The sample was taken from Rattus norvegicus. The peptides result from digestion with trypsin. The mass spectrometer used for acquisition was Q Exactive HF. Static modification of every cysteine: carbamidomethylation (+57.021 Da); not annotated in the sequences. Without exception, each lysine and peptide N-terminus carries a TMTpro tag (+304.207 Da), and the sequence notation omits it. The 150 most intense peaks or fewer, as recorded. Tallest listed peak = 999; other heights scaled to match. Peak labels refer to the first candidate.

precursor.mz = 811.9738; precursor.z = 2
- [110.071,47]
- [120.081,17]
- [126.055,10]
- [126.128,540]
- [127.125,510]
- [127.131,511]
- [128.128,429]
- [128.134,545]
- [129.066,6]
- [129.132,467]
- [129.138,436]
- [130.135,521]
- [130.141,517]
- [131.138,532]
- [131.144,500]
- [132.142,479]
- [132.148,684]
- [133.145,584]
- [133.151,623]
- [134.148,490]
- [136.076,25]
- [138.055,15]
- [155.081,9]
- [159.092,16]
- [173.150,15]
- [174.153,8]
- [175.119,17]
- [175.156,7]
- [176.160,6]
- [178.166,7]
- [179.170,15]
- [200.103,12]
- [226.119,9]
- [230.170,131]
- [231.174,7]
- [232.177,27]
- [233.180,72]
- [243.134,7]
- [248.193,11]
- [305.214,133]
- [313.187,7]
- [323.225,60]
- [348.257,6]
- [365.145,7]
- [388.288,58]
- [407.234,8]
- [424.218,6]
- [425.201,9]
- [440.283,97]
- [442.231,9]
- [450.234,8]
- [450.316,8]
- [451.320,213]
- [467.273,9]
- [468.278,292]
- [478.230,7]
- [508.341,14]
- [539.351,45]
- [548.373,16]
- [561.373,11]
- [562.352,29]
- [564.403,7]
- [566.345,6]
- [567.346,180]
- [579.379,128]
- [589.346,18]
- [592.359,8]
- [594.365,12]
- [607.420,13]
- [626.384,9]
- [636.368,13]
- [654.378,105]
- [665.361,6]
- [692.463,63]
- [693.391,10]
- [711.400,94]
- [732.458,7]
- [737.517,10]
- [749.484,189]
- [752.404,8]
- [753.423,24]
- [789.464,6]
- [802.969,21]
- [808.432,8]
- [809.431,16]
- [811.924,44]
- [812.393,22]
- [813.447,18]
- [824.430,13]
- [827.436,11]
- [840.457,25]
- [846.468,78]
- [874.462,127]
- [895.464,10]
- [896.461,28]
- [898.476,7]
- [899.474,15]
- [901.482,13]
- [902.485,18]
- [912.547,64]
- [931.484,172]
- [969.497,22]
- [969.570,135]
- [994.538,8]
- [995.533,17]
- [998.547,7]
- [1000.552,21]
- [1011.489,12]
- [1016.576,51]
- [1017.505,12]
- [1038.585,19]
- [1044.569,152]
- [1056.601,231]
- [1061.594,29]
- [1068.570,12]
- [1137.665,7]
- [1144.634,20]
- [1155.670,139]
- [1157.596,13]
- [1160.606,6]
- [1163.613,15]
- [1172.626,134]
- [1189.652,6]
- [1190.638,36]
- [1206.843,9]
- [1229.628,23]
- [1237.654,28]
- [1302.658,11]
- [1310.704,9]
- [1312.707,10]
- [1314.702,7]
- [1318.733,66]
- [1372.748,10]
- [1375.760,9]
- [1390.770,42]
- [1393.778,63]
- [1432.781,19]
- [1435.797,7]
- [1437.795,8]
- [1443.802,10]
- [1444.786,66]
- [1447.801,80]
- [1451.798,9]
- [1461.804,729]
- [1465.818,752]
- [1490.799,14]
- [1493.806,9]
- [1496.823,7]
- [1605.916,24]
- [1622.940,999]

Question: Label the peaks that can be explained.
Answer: 451.32 y1 +K, 579.38 y2 +Q, 692.46 y3 +L, 749.48 y4 +G, 912.55 y5 +Y, 969.57 y6 +G, 1056.60 y7 +S, 1155.67 y8 +V, 468.28 b1 +Y, 567.35 b2 +V, 654.38 b3 +S, 711.40 b4 +G, 874.46 b5 +Y, 931.48 b6 +G, 1044.57 b7 +L, 1172.63 b8 +Q, 562.35 y2-NH3, 732.46 y4-NH3, 1038.59 y7-H2O, 1137.67 y8-H2O, 636.37 b3-H2O, 693.39 b4-H2O, 440.28 a1, 539.35 a2, 626.38 a3, 846.47 a5, 1016.58 a7, 1144.63 a8, 802.97 precursor-H2O^2+, 1622.94 precursor, 365.15 internal SGYG, 136.08 immonium Y, 305.21 intact tag, 126.13 reporter ion, 127.13 reporter ion, 127.13 reporter ion, 128.13 reporter ion, 128.13 reporter ion, 129.13 reporter ion, 129.14 reporter ion, 130.14 reporter ion, 130.14 reporter ion, 131.14 reporter ion, 131.14 reporter ion, 132.14 reporter ion, 132.15 reporter ion, 133.15 reporter ion, 133.15 reporter ion, 134.15 reporter ion

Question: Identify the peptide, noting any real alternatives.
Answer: {"YVSGYGLQK": 0.99}